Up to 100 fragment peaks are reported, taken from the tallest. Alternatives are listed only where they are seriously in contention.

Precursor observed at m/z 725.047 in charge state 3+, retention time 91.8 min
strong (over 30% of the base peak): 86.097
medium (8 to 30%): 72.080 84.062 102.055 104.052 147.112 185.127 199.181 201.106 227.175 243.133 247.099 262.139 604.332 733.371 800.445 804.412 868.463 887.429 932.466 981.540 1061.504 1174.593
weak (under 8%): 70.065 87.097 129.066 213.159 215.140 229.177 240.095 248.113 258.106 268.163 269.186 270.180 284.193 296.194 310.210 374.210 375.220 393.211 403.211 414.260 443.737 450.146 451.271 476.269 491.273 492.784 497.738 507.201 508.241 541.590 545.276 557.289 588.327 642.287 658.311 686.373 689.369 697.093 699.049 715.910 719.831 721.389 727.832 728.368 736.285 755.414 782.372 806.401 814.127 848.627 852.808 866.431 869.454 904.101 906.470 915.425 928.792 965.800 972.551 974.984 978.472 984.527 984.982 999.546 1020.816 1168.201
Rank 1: ILGMGDVLSLIEQAEQTIDK (50%); else ILGMGDVLSLIEQAEQTLDK (50%)
The sequence fits with Ile and with Leu.
Observed mass: 2172.119 Da
Peak labels under the best match: 72.080 V immonium | 86.097 L/I immonium | 102.055 E immonium | 104.052 M immonium | 147.112 y1 | 199.181 a2 | 213.159 internal VL | 215.140 internal TI | 227.175 b2 | 240.095 internal EQ-H2O | 243.133 internal IE | 258.106 internal EQ | 262.139 y2 | 284.193 b3 | 375.220 y3 | 476.269 y4 | 604.332 y5 | 733.371 y6 | 804.412 y7 | 868.463 b9-H2O | 915.425 y8-NH3 | 932.466 y8 | 981.540 b10-H2O | 999.546 b10 | 1061.504 y9 | 1174.593 y10

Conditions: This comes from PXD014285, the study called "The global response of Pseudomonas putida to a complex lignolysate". Taxonomy: Pseudomonas putida KT2440. The sample: strain: KT2440; material: cell pellet; time: 10 hours. Digestion enzyme: trypsin. The measurements were made on 6550 iFunnel Q-TOF LC/MS.